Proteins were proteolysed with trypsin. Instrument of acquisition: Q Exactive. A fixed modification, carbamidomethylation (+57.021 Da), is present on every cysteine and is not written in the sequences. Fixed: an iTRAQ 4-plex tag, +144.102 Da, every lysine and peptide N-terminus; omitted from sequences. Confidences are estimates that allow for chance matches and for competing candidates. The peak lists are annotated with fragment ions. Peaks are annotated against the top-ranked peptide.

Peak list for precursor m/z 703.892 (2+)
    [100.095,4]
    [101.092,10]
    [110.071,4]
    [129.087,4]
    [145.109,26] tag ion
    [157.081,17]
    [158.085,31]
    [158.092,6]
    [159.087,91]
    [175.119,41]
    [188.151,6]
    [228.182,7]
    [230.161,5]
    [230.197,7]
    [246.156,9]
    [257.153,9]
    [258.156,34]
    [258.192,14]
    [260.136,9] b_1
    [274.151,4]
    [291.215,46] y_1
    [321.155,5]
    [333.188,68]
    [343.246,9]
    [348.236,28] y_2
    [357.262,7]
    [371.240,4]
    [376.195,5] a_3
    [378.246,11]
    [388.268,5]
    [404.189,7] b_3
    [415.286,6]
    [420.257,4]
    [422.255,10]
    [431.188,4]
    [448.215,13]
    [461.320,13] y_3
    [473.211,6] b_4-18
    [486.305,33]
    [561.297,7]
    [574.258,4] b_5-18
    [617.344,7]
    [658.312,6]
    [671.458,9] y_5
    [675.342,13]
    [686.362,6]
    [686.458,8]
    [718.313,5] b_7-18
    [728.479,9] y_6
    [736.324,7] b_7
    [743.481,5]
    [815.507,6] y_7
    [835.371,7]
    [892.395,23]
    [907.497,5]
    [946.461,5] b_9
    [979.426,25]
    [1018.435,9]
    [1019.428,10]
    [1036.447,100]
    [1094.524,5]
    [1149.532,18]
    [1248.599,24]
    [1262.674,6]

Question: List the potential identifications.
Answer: DGSSTSGPLLGK
P(correct): 99%

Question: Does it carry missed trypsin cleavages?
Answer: Zero missed sites.